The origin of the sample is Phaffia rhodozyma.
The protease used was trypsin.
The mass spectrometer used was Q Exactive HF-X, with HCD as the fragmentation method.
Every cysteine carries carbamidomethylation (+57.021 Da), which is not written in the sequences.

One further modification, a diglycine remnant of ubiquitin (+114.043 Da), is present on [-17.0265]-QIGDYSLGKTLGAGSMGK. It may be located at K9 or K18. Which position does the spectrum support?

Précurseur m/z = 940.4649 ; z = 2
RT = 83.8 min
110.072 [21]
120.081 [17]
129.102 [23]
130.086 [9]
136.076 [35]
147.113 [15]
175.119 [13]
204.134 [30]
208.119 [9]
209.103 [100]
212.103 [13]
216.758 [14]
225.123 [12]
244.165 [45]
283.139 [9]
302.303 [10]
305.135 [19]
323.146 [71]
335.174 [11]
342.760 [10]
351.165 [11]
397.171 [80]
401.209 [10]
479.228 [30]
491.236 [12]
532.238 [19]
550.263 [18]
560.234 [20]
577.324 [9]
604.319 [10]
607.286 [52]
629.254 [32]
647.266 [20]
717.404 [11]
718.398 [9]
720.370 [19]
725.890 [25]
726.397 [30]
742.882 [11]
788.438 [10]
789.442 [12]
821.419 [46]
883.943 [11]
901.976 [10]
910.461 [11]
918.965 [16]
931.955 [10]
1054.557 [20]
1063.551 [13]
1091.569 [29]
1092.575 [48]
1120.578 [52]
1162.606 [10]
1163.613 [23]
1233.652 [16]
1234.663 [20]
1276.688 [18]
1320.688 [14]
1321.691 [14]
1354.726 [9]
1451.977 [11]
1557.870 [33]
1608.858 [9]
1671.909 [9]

With the modification at K9, the peptide reads [-17.0265]-QIGDYSLGK[+114.0429]TLGAGSMGK. Putting the modification on K9 matches y5 at 479.228, y7 at 607.286 and y9 at 821.419; putting it on K18 does not.

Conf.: very strong, 99%
What each peak is:
129.102 → y1-H2O
130.086 → y1-NH3
136.076 → imm. Y
147.113 → y1
204.134 → y2
225.123 → b2
335.174 → y3
397.171 → b4
479.228 → y5
532.238 → a5
550.263 → y6
560.234 → b5
607.286 → y7
629.254 → b6-H2O
647.266 → b6
720.370 → y8
821.419 → y9
931.955 → precursor-NH3^2
1063.551 → y10
1120.578 → y11
1233.652 → y12
1234.663 → y12 iso1
1320.688 → y13
1321.691 → y13 iso1